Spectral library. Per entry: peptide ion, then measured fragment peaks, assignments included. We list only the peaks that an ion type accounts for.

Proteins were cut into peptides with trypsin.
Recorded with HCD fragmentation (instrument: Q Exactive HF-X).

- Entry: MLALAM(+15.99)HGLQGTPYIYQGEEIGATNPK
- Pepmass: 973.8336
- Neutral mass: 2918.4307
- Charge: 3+
129.104[12] (y(1)-H2O+)
136.078[25] (imm. Y)
217.140[18] (a(2)+)
244.169[30] (y(2)+)
245.135[12] (b(2)+)
315.134[16] (int. QGE)
316.174[12] (b(3)+)
358.214[18] (y(3)+)
374.213[31] (int. PYI)
563.291[12] (y(11)-H2O++)
587.323[62] (y(6)+)
611.816[14] (b(12)-H2O++)
620.821[12] (b(12)++)
665.342[11] (int. PYIYQ)
700.414[24] (y(7)+)
741.879[15] (b(14)-H2O++)
829.456[22] (y(8)+)
840.430[23] (y(15)++)
954.501[17] (b(9)+)
958.495[23] (y(9)+)
1015.519[100] (y(10)+)
1082.567[27] (b(10)+)
1126.547[19] (y(11)-NH3+)
1143.578[33] (y(11)+)
1222.627[34] (b(12)-H2O+)
1240.634[53] (b(12)+)
1306.648[55] (y(12)+)
1419.729[14] (y(13)+)
1500.743[17] (b(14)+)
$$$$
Est. probability: 90%
Not ruled out: M(+15.99)LALAMHGLQGTPYIYQGEEIGATNPK 5%

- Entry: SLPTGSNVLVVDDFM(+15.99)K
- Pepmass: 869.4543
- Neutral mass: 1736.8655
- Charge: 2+
120.083[48] (imm. F)
129.104[15] (y(1)-H2O+)
130.088[9] (y(1)-NH3+)
147.115[18] (y(1)+)
173.131[59] (a(2)+)
201.128[15] (b(2)+)
294.153[13] (y(2)+)
343.165[14] (int. PTGS)
441.224[17] (y(3)+)
457.210[14] (int. PTGSN)
607.279[9] (y(5)-CH4SO+)
671.271[24] (y(5)+)
706.351[17] (y(6)-CH4SO+)
737.394[34] (y(14)-CH4SO++)
760.391[26] (y(14)-H2O++)
769.392[100] (y(14)++)
805.420[12] (y(7)-CH4SO+)
851.463[17] (b(9)-H2O+)
918.507[17] (y(8)-CH4SO+)
982.507[55] (y(8)+)
1081.572[11] (y(9)+)
1195.619[9] (y(10)+)
1339.666[15] (y(12)+)
1440.724[9] (y(13)+)
1537.771[8] (y(14)+)
$$$$
Est. probability: 99%

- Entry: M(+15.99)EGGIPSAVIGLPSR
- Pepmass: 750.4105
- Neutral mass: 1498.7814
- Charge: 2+
175.122[5] (y(1)+)
185.094[3] (int. PS)
213.090[4] (b(2)-CH4SO+)
228.137[3] (int. GGI)
249.094[6] (a(2)+)
259.078[4] (b(2)-H2O+)
277.089[18] (b(2)+)
327.135[4] (b(4)-CH4SO+)
334.111[7] (b(3)+)
357.183[4] (int. EGGI)
359.209[14] (y(3)+)
391.134[35] (b(4)+)
440.219[7] (b(5)-CH4SO+)
476.224[35] (a(5)+)
486.208[3] (b(5)-H2O+)
498.802[3] (y(10)++)
504.219[16] (b(5)+)
529.316[10] (y(5)+)
642.406[7] (y(6)+)
741.479[3] (y(7)+)
996.597[100] (y(10)+)
1223.729[7] (y(13)+)
$$$$
Est. probability: 99%